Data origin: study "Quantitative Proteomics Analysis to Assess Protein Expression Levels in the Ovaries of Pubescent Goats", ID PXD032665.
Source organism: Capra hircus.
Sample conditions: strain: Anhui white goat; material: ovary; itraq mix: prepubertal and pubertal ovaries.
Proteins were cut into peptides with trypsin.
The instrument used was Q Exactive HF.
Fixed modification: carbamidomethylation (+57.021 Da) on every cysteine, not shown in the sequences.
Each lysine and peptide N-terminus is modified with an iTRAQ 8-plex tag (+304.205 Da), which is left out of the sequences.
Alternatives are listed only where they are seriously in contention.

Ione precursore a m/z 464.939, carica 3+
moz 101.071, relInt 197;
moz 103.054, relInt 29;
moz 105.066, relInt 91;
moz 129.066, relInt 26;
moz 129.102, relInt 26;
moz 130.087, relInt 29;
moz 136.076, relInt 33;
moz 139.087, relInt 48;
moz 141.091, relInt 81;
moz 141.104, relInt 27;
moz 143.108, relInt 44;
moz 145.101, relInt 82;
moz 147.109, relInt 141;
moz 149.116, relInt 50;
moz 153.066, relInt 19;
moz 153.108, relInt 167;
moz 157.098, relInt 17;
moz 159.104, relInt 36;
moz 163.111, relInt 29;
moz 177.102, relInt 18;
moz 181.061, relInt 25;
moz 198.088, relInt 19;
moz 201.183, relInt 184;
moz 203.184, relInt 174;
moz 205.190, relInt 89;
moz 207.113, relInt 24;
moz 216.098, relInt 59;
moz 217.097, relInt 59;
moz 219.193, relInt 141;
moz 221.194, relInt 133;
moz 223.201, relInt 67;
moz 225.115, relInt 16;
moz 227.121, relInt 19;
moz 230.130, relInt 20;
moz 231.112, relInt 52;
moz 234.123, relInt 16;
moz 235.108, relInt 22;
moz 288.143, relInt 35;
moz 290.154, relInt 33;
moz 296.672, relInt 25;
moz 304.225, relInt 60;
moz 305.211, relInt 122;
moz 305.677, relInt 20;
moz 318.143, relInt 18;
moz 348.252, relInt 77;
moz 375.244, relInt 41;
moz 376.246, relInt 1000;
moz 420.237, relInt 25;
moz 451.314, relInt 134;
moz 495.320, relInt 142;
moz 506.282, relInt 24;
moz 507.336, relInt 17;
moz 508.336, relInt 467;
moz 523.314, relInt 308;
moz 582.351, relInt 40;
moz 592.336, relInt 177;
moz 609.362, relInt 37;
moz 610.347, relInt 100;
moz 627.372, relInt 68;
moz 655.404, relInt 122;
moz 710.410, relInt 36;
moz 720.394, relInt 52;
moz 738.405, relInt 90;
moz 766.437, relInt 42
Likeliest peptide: AFSQFGK
Conf.: secure, 99%
Formula: C51[13C]14H101N15[15N]2O16
Theoretical neutral mass: 1391.8023 Da
Bond coverage: 6 of 6
Precursor neutral mass: 1391.795 Da
Residues the ladder does not order: none
Peak identities: 376.246 (b1), 508.336 (y2), 523.314 (b2), 101.071 (immonium Q), 592.336 (b3-H2O), 495.320 (a2), 451.314 (y1), 305.211 (intact tag), 655.404 (y3), 610.347 (b3), 738.405 (b4), 348.252 (a1), 217.097 (int(FS-H2O)), 216.098 (int(SQ)), 720.394 (b4-H2O), 766.437 (y4-NH3), 582.351 (a3), 710.410 (a4), 207.113 (int(FS-CO)), 235.108 (int(FS)), 198.088 (int(SQ-H2O))